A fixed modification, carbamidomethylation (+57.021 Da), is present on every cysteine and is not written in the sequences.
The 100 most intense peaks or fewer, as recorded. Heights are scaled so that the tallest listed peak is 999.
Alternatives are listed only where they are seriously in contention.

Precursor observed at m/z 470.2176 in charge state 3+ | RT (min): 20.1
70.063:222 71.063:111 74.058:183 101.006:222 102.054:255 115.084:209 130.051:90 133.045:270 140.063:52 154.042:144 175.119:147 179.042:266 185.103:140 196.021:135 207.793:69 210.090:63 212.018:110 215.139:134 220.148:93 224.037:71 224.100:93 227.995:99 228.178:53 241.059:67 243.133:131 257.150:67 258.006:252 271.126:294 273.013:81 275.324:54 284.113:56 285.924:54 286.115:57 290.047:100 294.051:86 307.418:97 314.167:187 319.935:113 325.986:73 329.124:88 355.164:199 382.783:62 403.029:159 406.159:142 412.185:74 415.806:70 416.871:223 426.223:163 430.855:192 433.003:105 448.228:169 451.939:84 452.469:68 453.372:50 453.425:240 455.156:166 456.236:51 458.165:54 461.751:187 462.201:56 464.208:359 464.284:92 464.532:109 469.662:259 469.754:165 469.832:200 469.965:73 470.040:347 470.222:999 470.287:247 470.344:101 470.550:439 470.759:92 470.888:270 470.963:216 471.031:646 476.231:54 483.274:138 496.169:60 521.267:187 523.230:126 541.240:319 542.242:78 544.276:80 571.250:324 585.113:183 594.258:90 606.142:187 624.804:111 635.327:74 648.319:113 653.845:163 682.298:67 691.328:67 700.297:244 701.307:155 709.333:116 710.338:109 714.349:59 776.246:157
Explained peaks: {"70.063": "immonium P", "102.054": "immonium E", "133.045": "a1", "175.119": "y1", "185.103": "y3 2+", "271.126": "y5 2+", "314.167": "int. AEL", "329.124": "b3", "355.164": "y7 2+", "416.871": "y12 3+", "426.223": "y4", "458.165": "b4", "464.208": "parent-H2O 3+", "464.532": "parent-NH3 3+", "476.231": "y9 2+", "523.230": "y5-H2O", "541.240": "y5", "542.242": "y5 M+1", "571.250": "b5", "624.804": "y12 2+", "682.298": "b6-H2O", "691.328": "y7-H2O", "700.297": "b6", "709.333": "y7", "710.338": "y7 M+1"}
Peptide call: CPAELEPADGHGR
Conf.: 0.99
Calculated monoisotopic mass: 1407.6201 Da
Matched intensity: 28%
Protein: UBA and UBX domain-containing protein (L484_014152, W9RY20)
Protein positions: 148-160

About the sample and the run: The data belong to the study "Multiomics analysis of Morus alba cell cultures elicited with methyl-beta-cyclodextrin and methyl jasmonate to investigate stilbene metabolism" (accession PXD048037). The sample was taken from Morus alba. Conditions of this sample: material: suspension culture cells; extract: total protein, phenol extraction, tryptic digest. Proteolysis was carried out with trypsin. Setup: 6550 iFunnel Q-TOF LC/MS, CID.